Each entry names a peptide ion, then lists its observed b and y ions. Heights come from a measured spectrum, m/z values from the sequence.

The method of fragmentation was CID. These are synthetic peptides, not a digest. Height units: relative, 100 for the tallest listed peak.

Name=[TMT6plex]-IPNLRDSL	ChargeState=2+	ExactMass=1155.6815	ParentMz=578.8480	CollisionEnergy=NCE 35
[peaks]
m/z 343.254, Int. 41 "b1"
m/z 407.725, Int. 1 "y7 2+"
m/z 412.271, Int. 13 "b5 2+"
m/z 440.307, Int. 1 "b2"
m/z 469.785, Int. 51 "b6 2+"
m/z 490.262, Int. 1 "y4"
m/z 513.301, Int. 8 "b7 2+"
m/z 554.350, Int. 8 "b3"
m/z 603.346, Int. 2 "y5"
m/z 667.434, Int. 7 "b4"
m/z 717.389, Int. 1 "y6"
m/z 814.442, Int. 100 "y7"

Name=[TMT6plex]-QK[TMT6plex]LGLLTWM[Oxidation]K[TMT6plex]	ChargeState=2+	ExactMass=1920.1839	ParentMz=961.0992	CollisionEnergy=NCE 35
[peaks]
m/z 358.229, Int. 18 "b1"
m/z 376.276, Int. 65 "y1"
m/z 523.311, Int. 18 "y2"
m/z 556.384, Int. 35 "b6 2+"
m/z 606.908, Int. 12 "b7 2+"
m/z 699.947, Int. 24 "b8 2+"
m/z 709.390, Int. 35 "y3"
m/z 715.487, Int. 71 "b2"
m/z 773.465, Int. 12 "b9 2+"
m/z 782.488, Int. 35 "y9 2+"
m/z 810.438, Int. 59 "y4"
m/z 828.571, Int. 100 "b3"
m/z 885.592, Int. 29 "b4"
m/z 923.522, Int. 47 "y5"
m/z 998.676, Int. 71 "b5"
m/z 1036.606, Int. 18 "y6"
m/z 1093.628, Int. 65 "y7"
m/z 1111.760, Int. 82 "b6"
m/z 1206.712, Int. 35 "y8"
m/z 1212.808, Int. 71 "b7"
m/z 1398.887, Int. 41 "b8"
m/z 1545.923, Int. 41 "b9"
m/z 1563.970, Int. 29 "y9"

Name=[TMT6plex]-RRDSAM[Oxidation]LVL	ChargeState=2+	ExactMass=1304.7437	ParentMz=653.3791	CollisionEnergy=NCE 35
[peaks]
m/z 344.254, Int. 6 "y3"
m/z 372.719, Int. 3 "b4 2+"
m/z 386.271, Int. 12 "b1"
m/z 408.238, Int. 5 "b5 2+"
m/z 481.756, Int. 11 "b6 2+"
m/z 491.290, Int. 2 "y4"
m/z 538.298, Int. 19 "b7 2+"
m/z 542.372, Int. 22 "b2"
m/z 587.832, Int. 100 "b8 2+"
m/z 657.399, Int. 6 "b3"
m/z 744.431, Int. 1 "b4"
m/z 815.469, Int. 1 "b5"
m/z 920.487, Int. 3 "y8"

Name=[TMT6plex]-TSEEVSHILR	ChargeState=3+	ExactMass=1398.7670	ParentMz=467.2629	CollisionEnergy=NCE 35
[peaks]
m/z 175.119, Int. 10 "y1"
m/z 201.147, Int. 1 "y3 2+"
m/z 269.677, Int. 43 "y4 2+"
m/z 288.203, Int. 23 "y2"
m/z 313.193, Int. 45 "y5 2+"
m/z 331.218, Int. 3 "b1"
m/z 362.727, Int. 31 "y6 2+"
m/z 401.287, Int. 54 "y3"
m/z 418.250, Int. 22 "b2"
m/z 427.248, Int. 16 "y7 2+"
m/z 491.769, Int. 4 "y8 2+"
m/z 500.251, Int. 24 "b7 2+"
m/z 535.285, Int. 1 "y9 2+"
m/z 538.346, Int. 54 "y4"
m/z 547.292, Int. 40 "b3"
m/z 556.793, Int. 16 "b8 2+"
m/z 613.335, Int. 8 "b9 2+"
m/z 625.378, Int. 78 "y5"
m/z 676.335, Int. 100 "b4"
m/z 724.446, Int. 10 "y6"
m/z 775.404, Int. 31 "b5"
m/z 853.489, Int. 2 "y7"
m/z 862.436, Int. 20 "b6"

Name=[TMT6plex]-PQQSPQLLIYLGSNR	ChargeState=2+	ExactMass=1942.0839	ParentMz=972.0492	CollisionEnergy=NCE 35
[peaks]
m/z 376.194, Int. 14 "y3"
m/z 433.215, Int. 12 "y4"
m/z 455.282, Int. 22 "b2"
m/z 468.269, Int. 2 "y8 2+"
m/z 546.299, Int. 12 "y5"
m/z 583.340, Int. 42 "b3"
m/z 588.840, Int. 2 "y10 2+"
m/z 670.372, Int. 53 "b4"
m/z 709.363, Int. 42 "y6"
m/z 744.912, Int. 2 "y13 2+"
m/z 767.425, Int. 4 "b5"
m/z 808.941, Int. 2 "y14 2+"
m/z 822.447, Int. 21 "y7"
m/z 895.484, Int. 24 "b6"
m/z 935.531, Int. 28 "y8"
m/z 1008.568, Int. 29 "b7"
m/z 1048.615, Int. 10 "y9"
m/z 1121.652, Int. 47 "b8"
m/z 1176.674, Int. 5 "y10"
m/z 1234.736, Int. 54 "b9"
m/z 1273.726, Int. 100 "y11"
m/z 1360.758, Int. 53 "y12"
m/z 1397.799, Int. 24 "b10"
m/z 1488.817, Int. 18 "y13"
m/z 1510.883, Int. 14 "b11"
m/z 1567.905, Int. 7 "b12"
m/z 1616.875, Int. 6 "y14"
m/z 1654.937, Int. 2 "b13"
m/z 1768.979, Int. 13 "b14"

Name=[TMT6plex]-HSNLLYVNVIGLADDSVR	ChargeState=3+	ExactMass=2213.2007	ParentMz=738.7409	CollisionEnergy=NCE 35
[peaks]
m/z 274.187, Int. 3 "y2"
m/z 341.198, Int. 2 "b4 2+"
m/z 361.219, Int. 5 "y3"
m/z 388.201, Int. 1 "y7 2+"
m/z 397.740, Int. 5 "b5 2+"
m/z 454.261, Int. 1 "b2"
m/z 473.254, Int. 6 "y9 2+"
m/z 476.246, Int. 7 "y4"
m/z 479.271, Int. 17 "b6 2+"
m/z 522.788, Int. 1 "y10 2+"
m/z 528.806, Int. 8 "b7 2+"
m/z 568.304, Int. 4 "b3"
m/z 579.809, Int. 2 "y11 2+"
m/z 585.827, Int. 44 "b8 2+"
m/z 591.273, Int. 33 "y5"
m/z 629.344, Int. 5 "y12 2+"
m/z 635.361, Int. 100 "b9 2+"
m/z 662.310, Int. 43 "y6"
m/z 681.388, Int. 4 "b4"
m/z 691.903, Int. 93 "b10 2+"
m/z 710.875, Int. 22 "y13 2+"
m/z 720.414, Int. 98 "b11 2+"
m/z 767.417, Int. 1 "y14 2+"
m/z 775.394, Int. 22 "y7"
m/z 776.956, Int. 38 "b12 2+"
m/z 794.472, Int. 7 "b5"
m/z 812.475, Int. 69 "b13 2+"
m/z 823.959, Int. 2 "y15 2+"
m/z 832.416, Int. 62 "y8"
m/z 869.988, Int. 14 "b14 2+"
m/z 880.981, Int. 2 "y16 2+"
m/z 927.502, Int. 15 "b15 2+"
m/z 945.500, Int. 36 "y9"
m/z 957.536, Int. 6 "b6"
m/z 971.018, Int. 13 "b16 2+"
m/z 1020.552, Int. 21 "b17 2+"
m/z 1044.568, Int. 5 "y10"
m/z 1056.604, Int. 4 "b7"
m/z 1158.611, Int. 4 "y11"
m/z 1170.647, Int. 1 "b8"
m/z 1269.715, Int. 2 "b9"

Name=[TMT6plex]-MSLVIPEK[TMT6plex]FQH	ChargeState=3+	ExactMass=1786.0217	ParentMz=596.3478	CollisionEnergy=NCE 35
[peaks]
m/z 284.135, Int. 1 "y2"
m/z 361.211, Int. 1 "b1"
m/z 394.734, Int. 5 "y4 2+"
m/z 431.204, Int. 5 "y3"
m/z 507.782, Int. 58 "y6 2+"
m/z 561.327, Int. 9 "b3"
m/z 564.324, Int. 19 "y7 2+"
m/z 660.395, Int. 40 "b4"
m/z 678.920, Int. 20 "b8 2+"
m/z 752.454, Int. 28 "b9 2+"
m/z 773.479, Int. 47 "b5"
m/z 788.462, Int. 2 "y4"
m/z 816.483, Int. 100 "b10 2+"
m/z 917.504, Int. 2 "y5"
m/z 999.575, Int. 3 "b7"
m/z 1014.557, Int. 18 "y6"

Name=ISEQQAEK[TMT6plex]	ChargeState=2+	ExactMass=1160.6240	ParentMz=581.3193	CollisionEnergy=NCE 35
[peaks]
m/z 201.123, Int. 3 "b2"
m/z 330.166, Int. 4 "b3"
m/z 352.711, Int. 2 "y4 2+"
m/z 376.276, Int. 100 "y1"
m/z 416.740, Int. 16 "y5 2+"
m/z 458.225, Int. 18 "b4"
m/z 481.261, Int. 20 "y6 2+"
m/z 505.318, Int. 95 "y2"
m/z 524.777, Int. 11 "y7 2+"
m/z 576.355, Int. 75 "y3"
m/z 657.320, Int. 21 "b6"
m/z 704.414, Int. 43 "y4"
m/z 786.363, Int. 23 "b7"
m/z 832.473, Int. 12 "y5"
m/z 961.515, Int. 5 "y6"
m/z 1048.547, Int. 3 "y7"

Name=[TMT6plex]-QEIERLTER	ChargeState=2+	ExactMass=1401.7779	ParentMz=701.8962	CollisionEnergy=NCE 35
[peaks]
m/z 358.229, Int. 22 "b1"
m/z 443.253, Int. 13 "b5 2+"
m/z 458.764, Int. 13 "y7 2+"
m/z 487.271, Int. 48 "b2"
m/z 499.795, Int. 13 "b6 2+"
m/z 518.293, Int. 35 "y4"
m/z 523.285, Int. 9 "y8 2+"
m/z 550.319, Int. 13 "b7 2+"
m/z 600.355, Int. 35 "b3"
m/z 614.840, Int. 83 "b8 2+"
m/z 674.394, Int. 52 "y5"
m/z 729.398, Int. 83 "b4"
m/z 885.499, Int. 13 "b5"
m/z 916.521, Int. 17 "y7"
m/z 998.583, Int. 4 "b6"
m/z 1045.564, Int. 4 "y8"
m/z 1099.631, Int. 9 "b7"
m/z 1228.673, Int. 100 "b8"

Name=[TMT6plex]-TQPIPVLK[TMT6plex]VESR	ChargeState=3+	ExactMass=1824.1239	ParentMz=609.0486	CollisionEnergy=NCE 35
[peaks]
m/z 175.119, Int. 1 "y1"
m/z 262.151, Int. 22 "y2"
m/z 331.218, Int. 7 "b1"
m/z 391.194, Int. 2 "y3"
m/z 424.264, Int. 1 "y5 2+"
m/z 459.276, Int. 29 "b2"
m/z 480.806, Int. 3 "y6 2+"
m/z 490.262, Int. 3 "y4"
m/z 556.329, Int. 2 "b3"
m/z 578.866, Int. 23 "y8 2+"
m/z 635.408, Int. 2 "y9 2+"
m/z 668.442, Int. 13 "b8 2+"
m/z 669.413, Int. 14 "b4"
m/z 683.935, Int. 25 "y10 2+"
m/z 717.976, Int. 6 "b9 2+"
m/z 747.964, Int. 2 "y11 2+"
m/z 766.466, Int. 1 "b5"
m/z 782.497, Int. 100 "b10 2+"
m/z 826.013, Int. 16 "b11 2+"
m/z 847.520, Int. 2 "y5"
m/z 865.534, Int. 2 "b6"
m/z 960.604, Int. 2 "y6"
m/z 1059.672, Int. 1 "y7"
m/z 1156.725, Int. 14 "y8"
m/z 1366.862, Int. 2 "y10"

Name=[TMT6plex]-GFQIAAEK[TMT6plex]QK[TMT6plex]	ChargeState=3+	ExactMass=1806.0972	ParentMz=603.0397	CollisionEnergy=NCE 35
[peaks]
m/z 188.642, Int. 3 "y1 2+"
m/z 287.192, Int. 11 "b1"
m/z 376.276, Int. 71 "y1"
m/z 431.300, Int. 100 "y3 2+"
m/z 434.260, Int. 16 "b2"
m/z 495.821, Int. 26 "y4 2+"
m/z 504.334, Int. 29 "y2"
m/z 531.340, Int. 34 "y5 2+"
m/z 562.319, Int. 53 "b3"
m/z 566.858, Int. 45 "y6 2+"
m/z 623.400, Int. 32 "y7 2+"
m/z 652.392, Int. 42 "b8 2+"
m/z 675.403, Int. 32 "b4"
m/z 687.429, Int. 34 "y8 2+"
m/z 716.422, Int. 50 "b9 2+"
m/z 746.440, Int. 34 "b5"
m/z 760.964, Int. 34 "y9 2+"
m/z 817.477, Int. 76 "b6"
m/z 861.592, Int. 18 "y3"
m/z 946.520, Int. 34 "b7"
m/z 990.635, Int. 8 "y4"
m/z 1061.672, Int. 8 "y5"
m/z 1132.709, Int. 11 "y6"
m/z 1245.793, Int. 3 "y7"